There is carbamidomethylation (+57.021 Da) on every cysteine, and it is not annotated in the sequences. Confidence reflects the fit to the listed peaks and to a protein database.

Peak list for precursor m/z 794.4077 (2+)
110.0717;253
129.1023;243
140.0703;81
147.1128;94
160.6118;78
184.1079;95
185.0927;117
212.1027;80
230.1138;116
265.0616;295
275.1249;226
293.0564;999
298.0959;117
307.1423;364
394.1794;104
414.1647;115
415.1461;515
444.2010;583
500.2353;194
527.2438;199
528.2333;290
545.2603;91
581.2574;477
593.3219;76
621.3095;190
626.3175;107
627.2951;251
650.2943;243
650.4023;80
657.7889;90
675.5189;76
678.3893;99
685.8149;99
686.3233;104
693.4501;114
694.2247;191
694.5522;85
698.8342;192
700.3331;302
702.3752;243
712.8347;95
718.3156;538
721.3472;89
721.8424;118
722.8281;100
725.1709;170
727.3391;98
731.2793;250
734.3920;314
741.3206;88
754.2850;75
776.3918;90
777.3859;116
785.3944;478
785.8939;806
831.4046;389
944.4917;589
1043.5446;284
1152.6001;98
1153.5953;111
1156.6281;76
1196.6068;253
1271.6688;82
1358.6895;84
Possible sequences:
1. QTSDLVLLHHHCK | firm
PTMs: only the fixed ones | Formula: C68H110N22O20S | Calculated monoisotopic mass: 1586.7987 Da | Precursor mass error: +1.3 ppm | Explained intensity: 57% | Cleavages seen: 11 of 12 | Protein match: Polyamine-modulated factor 1-binding protein 1 (PMFBP1, Q8TBY8) | Location: 121-133 | Observed mass: 1586.801 Da
Peaks accounted for:
110.0717,H immonium
129.1023,y1-H2O+
147.1128,y1+
212.1027,b2-H2O+
230.1138,b2+
275.1249,int(HH)
298.0959,int(HC)
307.1423,y2+
414.1647,b4-H2O+
415.1461,b4-NH3+
444.2010,y3+
527.2438,b5-H2O+
528.2333,b5-NH3+
545.2603,b5+
581.2574,y4+
626.3175,b6-H2O+
627.2951,b6-NH3+
712.8347,b12-NH3++
718.3156,y5+
721.3472,b12++
721.8424,b12++ 13C
785.3944,p-H2O++
785.8939,p-NH3++
831.4046,y6+
944.4917,y7+
1043.5446,y8+
1156.6281,y9+
1271.6688,y10+
1358.6895,y11+

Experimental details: This one is from Homo sapiens. Experimental condition: material: ejaculated spermatozoa. Peptides were produced with trypsin as the protease. The technique used to fragment the peptides was HCD.